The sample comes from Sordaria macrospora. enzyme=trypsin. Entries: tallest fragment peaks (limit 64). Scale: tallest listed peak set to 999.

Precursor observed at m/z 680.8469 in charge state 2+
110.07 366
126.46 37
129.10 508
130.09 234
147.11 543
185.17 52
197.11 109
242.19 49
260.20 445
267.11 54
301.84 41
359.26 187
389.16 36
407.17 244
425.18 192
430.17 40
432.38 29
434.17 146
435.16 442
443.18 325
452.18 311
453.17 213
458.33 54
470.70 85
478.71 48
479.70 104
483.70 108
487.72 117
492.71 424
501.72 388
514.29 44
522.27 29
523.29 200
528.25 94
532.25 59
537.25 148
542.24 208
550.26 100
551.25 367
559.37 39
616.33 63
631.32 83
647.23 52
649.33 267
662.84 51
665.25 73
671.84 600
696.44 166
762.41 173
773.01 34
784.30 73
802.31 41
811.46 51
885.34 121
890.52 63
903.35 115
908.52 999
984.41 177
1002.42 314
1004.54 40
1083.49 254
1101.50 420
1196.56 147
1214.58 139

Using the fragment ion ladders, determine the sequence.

At charge 2+, a precursor m/z of 680.8469 gives a neutral mass of 1359.679 Da.

From a start of water plus a proton (19.018), the y ions read from the C-terminal end:
y1 147.11: +128.09 = K
y2 260.20: +113.09 = L/I
y3 359.26: +99.06 = V
y4 458.33: +99.07 = V
y5 559.37: +101.04 = T
y6 696.44: +137.07 = H
y7 811.46: +115.02 = D
y8 908.52: +97.06 = P
Last y ion to whole peptide (MH+): 452.17 = a gap, left open

The b ions, taken from the N-terminus, build up from a proton (1.007):
b? 453.17: +452.16 = a gap, left open
b? 665.25: +212.08 = perhaps D + P (order unknown)
b? 802.31: +137.06 = H
b? 903.35: +101.04 = T
b? 1002.42: +99.07 = V
b? 1101.50: +99.08 = V
b? 1214.58: +113.08 = L/I
Delta mass, final b ion to full peptide (MH+ minus water): 128.10 = K

So far the sequence reads [452.16]PDHTVVLK, with masses in place of the unread parts. L is written for L/I.

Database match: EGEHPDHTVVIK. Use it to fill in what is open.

Gap 452.16 -> EGEH (452.166)
Its calculated mass is 1359.678 Da, and the precursor gives 1359.679.

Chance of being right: 0.99
Assignments:
* 147.11 = y1 +K
* 260.20 = y2 +I
* 359.26 = y3 +V
* 458.33 = y4 +V
* 559.37 = y5 +T
* 696.44 = y6 +H
* 811.46 = y7 +D
* 908.52 = y8 +P
* 523.29 = y9^2+ +H
* 616.33 = y11^2+ +GE
* 453.17 = b4
* 665.25 = b6 +PD
* 802.31 = b7 +H
* 903.35 = b8 +T
* 452.18 = b8^2+
* 1002.42 = b9 +V
* 501.72 = b9^2+
* 1101.50 = b10 +V
* 551.25 = b10^2+
* 1214.58 = b11 +I
* 129.10 = y1-H2O
* 130.09 = y1-NH3
* 242.19 = y2-H2O
* 890.52 = y8-H2O
* 514.29 = y9-H2O^2+
* 435.16 = b4-H2O
* 647.23 = b6-H2O
* 784.30 = b7-H2O
* 885.34 = b8-H2O
* 443.18 = b8-H2O^2+
* 984.41 = b9-H2O
* 492.71 = b9-H2O^2+
* 1083.49 = b10-H2O
* 542.24 = b10-H2O^2+
* 1196.56 = b11-H2O
* 425.18 = a4
* 671.84 = prec-H2O^2+
* 267.11 = internal-EH
* 649.33 = internal-PDHTVV
* 110.07 = immonium H